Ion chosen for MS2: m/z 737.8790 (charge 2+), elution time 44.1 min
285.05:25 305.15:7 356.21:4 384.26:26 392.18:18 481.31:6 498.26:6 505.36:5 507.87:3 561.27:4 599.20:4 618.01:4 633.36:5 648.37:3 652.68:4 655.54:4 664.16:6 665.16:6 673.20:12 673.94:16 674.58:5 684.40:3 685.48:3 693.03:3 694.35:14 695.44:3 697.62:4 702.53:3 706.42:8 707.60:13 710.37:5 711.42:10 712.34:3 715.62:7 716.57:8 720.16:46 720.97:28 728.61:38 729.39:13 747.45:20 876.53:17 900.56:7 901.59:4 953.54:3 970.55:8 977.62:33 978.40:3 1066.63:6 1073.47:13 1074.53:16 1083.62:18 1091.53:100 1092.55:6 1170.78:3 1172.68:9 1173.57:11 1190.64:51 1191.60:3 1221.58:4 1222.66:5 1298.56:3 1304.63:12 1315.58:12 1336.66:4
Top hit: [Carbamidomethyl]-INVNTENQISSAK (favoured, 80%)
Precursor neutral mass: 1473.743 Da
Assigned peaks: 285.05 = b2 | 305.15 = y3 | 356.21 = a3 | 384.26 = b3 | 392.18 = y4 | 481.31 = b4-NH3 | 498.26 = b4 | 505.36 = y5 | 633.36 = y6 | 710.37 = b6-H2O | 711.42 = b6-NH3 | 712.34 = b6-NH3 isotope | 728.61 = precursor-H2O++ | 747.45 = y7 | 876.53 = y8 | 953.54 = b8-NH3 | 970.55 = b8 | 977.62 = y9 | 1066.63 = b9-NH3 | 1073.47 = y10-H2O | 1074.53 = y10-NH3 | 1083.62 = b9 | 1091.53 = y10 | 1092.55 = y10 isotope | 1172.68 = y11-H2O | 1173.57 = y11-NH3 | 1190.64 = y11 | 1191.60 = y11 isotope | 1304.63 = y12

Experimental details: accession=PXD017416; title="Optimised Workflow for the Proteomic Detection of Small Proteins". Sample: Bacillus subtilis subsp. subtilis str. 168. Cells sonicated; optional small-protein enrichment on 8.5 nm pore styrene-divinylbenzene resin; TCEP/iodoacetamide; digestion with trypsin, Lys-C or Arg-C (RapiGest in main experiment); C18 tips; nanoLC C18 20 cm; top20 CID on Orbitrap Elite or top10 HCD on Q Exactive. The sample: strain: 168 trp+; material: cells; extract: Lys-C digest; method: LTQ Orbitrap Elite, CID. The proteins had been digested by trypsin. For these spectra the fragmentation method was CID. MS2 resolution: low (0.5 m/z tolerance).